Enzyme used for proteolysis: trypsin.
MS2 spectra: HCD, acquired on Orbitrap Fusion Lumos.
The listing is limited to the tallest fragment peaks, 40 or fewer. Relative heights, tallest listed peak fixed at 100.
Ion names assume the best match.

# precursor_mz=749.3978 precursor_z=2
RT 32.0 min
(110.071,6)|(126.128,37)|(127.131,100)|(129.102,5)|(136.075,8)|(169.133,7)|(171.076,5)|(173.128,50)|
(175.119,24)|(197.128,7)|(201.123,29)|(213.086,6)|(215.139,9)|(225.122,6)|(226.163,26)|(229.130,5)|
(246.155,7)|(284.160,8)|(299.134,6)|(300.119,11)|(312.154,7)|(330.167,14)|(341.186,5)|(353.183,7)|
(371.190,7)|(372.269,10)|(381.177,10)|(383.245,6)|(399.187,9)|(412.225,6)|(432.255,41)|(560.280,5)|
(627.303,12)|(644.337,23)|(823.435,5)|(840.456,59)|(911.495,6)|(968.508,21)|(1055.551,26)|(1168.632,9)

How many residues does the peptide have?
The peptide has 15 residues.

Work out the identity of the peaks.
169.133 is int(PV-CO); 173.128 is a2; 175.119 is y1; 197.128 is int(PV); 201.123 is b2; 213.086 is int(PD); 229.130 is y2-NH3; 246.155 is y2; 300.119 is int(PDS); 312.154 is b3-H2O; 330.167 is b3; 399.187 is int(VPDS); 432.255 is y4; 627.303 is y6-NH3; 644.337 is y6; 823.435 is y8-NH3; 840.456 is y8; 911.495 is y9; 968.508 is y10; 1055.551 is y11; 1168.632 is y12

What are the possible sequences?
TVELSGAPVPDSVAR - 99%

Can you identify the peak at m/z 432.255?
Identity of m/z 432.255: y4 - the last 4 residues (SVAR), charge 1+.